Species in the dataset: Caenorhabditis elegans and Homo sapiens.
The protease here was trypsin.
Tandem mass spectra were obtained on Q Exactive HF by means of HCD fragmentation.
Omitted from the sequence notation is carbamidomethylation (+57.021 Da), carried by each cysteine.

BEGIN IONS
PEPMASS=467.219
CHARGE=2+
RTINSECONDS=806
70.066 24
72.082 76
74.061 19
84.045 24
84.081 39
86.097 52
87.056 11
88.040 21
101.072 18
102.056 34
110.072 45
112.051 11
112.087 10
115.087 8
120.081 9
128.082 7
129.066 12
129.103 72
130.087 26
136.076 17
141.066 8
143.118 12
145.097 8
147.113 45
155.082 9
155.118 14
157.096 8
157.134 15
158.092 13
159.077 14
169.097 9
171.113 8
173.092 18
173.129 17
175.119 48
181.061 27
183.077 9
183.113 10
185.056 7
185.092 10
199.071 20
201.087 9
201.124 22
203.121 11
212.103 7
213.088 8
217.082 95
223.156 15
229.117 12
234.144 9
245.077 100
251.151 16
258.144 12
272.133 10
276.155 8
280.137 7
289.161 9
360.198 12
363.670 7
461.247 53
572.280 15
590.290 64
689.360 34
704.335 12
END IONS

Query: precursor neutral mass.
That works out to 932.423 Da: (m/z − 1.00728) × 2.

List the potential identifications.
#1 DEVETANR	0.99

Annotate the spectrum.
{"72.08": "Imm-V", "74.06": "Imm-T", "84.05": "Imm-E-H2O", "87.06": "Imm-N", "88.04": "a1", "102.06": "Imm-E", "112.09": "Imm-R-NH3", "158.09": "y1-NH3", "175.12": "y1", "217.08": "a2", "245.08": "b2", "272.13": "y2-NH3", "289.16": "y2", "360.20": "y3", "461.25": "y4", "572.28": "y5-H2O", "590.29": "y5", "689.36": "y6"}

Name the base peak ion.
You are looking at b2 at m/z 245.077, which corresponds to the first 2 residues (DE), charge 1+.

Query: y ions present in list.
y1, y2, y3, y4, y5 and y6.

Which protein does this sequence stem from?
DUF148 domain-containing protein (CELE_Y47G6A.15, Q65XX4, Caenorhabditis elegans), residues 135 to 142.